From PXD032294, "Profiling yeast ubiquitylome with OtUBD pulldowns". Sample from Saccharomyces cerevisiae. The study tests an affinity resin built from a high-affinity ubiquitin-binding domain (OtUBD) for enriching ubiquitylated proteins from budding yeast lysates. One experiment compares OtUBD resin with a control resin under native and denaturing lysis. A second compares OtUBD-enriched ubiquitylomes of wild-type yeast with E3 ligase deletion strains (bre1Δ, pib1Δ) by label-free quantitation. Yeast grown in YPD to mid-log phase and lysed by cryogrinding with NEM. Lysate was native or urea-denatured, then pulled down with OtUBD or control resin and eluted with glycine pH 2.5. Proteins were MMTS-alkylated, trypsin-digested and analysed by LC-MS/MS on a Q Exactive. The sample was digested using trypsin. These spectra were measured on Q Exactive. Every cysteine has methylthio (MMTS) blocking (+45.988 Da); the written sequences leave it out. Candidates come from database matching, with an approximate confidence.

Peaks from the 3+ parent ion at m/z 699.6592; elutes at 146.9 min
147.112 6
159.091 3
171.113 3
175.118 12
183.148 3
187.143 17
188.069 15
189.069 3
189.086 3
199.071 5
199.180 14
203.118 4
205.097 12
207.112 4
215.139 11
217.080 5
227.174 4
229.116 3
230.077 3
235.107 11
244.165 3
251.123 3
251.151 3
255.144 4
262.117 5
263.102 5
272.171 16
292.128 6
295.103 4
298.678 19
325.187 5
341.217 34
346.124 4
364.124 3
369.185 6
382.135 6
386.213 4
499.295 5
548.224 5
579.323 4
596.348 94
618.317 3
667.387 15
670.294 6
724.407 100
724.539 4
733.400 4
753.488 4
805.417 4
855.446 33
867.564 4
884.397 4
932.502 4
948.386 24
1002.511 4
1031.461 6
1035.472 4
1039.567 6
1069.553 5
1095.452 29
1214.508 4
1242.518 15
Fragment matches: 175.118 y1, 272.171 y2, 386.213 y3, 499.295 y4, 596.348 y5, 298.678 y5^2, 667.387 y6, 724.407 y7, 855.446 y8, 1002.511 y9, 670.294 b6, 948.386 b8, 1095.452 b9, 1242.518 b10, 255.144 y2-NH3, 369.185 y3-NH3, 579.323 y5-NH3, 1031.461 b9-CH4SO, 189.069 int(MG), 235.107 int(DF-CO), 251.151 int(HL), 263.102 int(DF), 325.187 int(PLN)
Top hit: M(+15.99)TGNHLYDFFMGAPLNPR
Probability: 99%
Runners-up: none in contention
Modified residues: oxidation on M1 | Monoisotopic mass: 2095.9608 Da | Mass error: -2.4 ppm | Share of listed intensity explained: 64% | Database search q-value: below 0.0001 | From protein: Delta(24(24(1)))-sterol reductase ERG4 (ERG4, P25340) | Position in protein: 204-221 | Protein's organism: Saccharomyces cerevisiae | Precursor neutral mass: 2095.956 Da | Residues the ladder does not order: M1-L6, Y7-D8